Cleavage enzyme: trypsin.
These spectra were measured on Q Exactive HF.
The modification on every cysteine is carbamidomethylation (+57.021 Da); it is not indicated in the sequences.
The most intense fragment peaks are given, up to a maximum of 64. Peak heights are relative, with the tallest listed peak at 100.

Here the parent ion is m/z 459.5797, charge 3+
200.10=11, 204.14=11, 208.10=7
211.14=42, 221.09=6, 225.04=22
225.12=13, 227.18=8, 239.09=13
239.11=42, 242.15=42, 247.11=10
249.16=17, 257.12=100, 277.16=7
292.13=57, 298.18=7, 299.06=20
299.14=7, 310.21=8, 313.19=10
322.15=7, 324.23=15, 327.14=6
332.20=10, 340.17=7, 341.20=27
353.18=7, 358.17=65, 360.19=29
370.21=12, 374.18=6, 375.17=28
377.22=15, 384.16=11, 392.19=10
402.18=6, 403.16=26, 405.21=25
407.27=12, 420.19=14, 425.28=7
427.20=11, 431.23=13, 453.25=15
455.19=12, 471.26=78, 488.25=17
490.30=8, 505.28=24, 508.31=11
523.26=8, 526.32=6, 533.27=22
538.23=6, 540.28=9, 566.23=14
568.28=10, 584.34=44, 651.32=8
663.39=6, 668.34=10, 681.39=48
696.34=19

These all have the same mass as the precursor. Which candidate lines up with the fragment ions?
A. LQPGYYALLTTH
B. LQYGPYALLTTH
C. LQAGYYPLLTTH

Answer: C (LQAGYYPLLTTH).

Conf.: 99%
Fragment annotation:
200.10  QA internal
211.14  PL internal
225.12  b2-NH3
227.18  LL internal
239.11  y2-H2O
242.15  b2
257.12  y2
292.13  AGY internal
299.14  YY-CO internal
313.19  b3
324.23  PLL internal
327.14  YY internal
332.20  y6-H2O++
340.17  y3-H2O
341.20  y6++
353.18  b4-NH3
358.17  y3
370.21  b4
384.16  GYY internal
420.19  QAGY internal
425.28  PLLT internal
453.25  y4-H2O
455.19  AGYY internal
471.26  y4
505.28  a5
526.32  PLLTT internal
533.27  b5
584.34  y5
663.39  y6-H2O
668.34  a6
681.39  y6
696.34  b6